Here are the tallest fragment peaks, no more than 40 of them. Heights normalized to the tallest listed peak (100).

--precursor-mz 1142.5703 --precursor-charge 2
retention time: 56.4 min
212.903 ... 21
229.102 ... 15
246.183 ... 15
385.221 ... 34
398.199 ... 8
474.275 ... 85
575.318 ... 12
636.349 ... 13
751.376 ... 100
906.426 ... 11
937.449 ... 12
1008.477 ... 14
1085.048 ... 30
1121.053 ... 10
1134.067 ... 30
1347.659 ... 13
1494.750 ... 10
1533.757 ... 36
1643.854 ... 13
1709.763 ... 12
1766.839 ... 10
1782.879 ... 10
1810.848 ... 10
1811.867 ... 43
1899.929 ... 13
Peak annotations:
- 229.102: int PM
- 246.183: y2
- 385.221: b3
- 474.275: y4
- 575.318: y5
- 636.349: b6
- 751.376: b7
- 937.449: b9
- 1008.477: b10
- 1085.048: y20(2+)
- 1134.067: p-NH3(2+)
- 1347.659: b13
- 1494.750: b14
- 1533.757: y14
- 1782.879: a17
- 1810.848: b17
- 1899.929: y18
Possible identities: {"DLRPGPN(deam)GEAPEIFTNTPMVK": "almost certain"}
Monoisotopic mass: 2283.1205 Da
Intensity explained: 78%
Backbone bonds with an ion: 11 of 20
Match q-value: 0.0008
Organism: Brucella abortus

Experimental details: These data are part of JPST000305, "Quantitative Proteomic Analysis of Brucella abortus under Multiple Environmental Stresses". Origin (species): Brucella abortus. Experimental condition: strain: 104-M; material: cells. Cleaved with trypsin. Acquired on Q Exactive.